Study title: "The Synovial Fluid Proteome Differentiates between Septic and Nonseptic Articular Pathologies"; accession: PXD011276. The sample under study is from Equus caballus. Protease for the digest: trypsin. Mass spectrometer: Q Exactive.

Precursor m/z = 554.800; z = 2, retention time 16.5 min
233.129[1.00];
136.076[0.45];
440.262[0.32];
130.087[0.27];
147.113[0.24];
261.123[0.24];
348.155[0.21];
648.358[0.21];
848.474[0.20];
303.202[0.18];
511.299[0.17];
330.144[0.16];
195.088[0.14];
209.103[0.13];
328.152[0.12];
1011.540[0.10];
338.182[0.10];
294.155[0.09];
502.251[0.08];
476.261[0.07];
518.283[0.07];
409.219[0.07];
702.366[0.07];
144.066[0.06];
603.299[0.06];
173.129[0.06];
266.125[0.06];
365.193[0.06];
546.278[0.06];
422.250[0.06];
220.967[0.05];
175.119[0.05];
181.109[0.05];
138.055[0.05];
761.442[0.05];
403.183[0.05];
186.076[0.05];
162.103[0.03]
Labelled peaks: {"y1-NH3": 130.087, "imm. Y": 136.076, "y1": 147.113, "int HA-CO": 181.109, "int HG": 195.088, "int HA": 209.103, "a2": 233.129, "b2": 261.123, "int AHG": 266.125, "int HGV": 294.155, "y3": 303.202, "b3-H2O": 330.144, "int SIH": 338.182, "b3": 348.155, "int AHGV": 365.193, "int HAHG": 403.183, "int SIHA": 409.219, "y4-H2O": 422.250, "y4": 440.262, "y5": 511.299, "y6": 648.358, "y7": 761.442, "y8": 848.474, "y9": 1011.540}
Likeliest peptide: PYSIHAHGVK - 99%
Mods: none
Elemental formula: C51H77N15O13
Theoretical neutral mass: 1107.5825 Da
Explained intensity: 84%
Order not shown by the fragments: G8-V9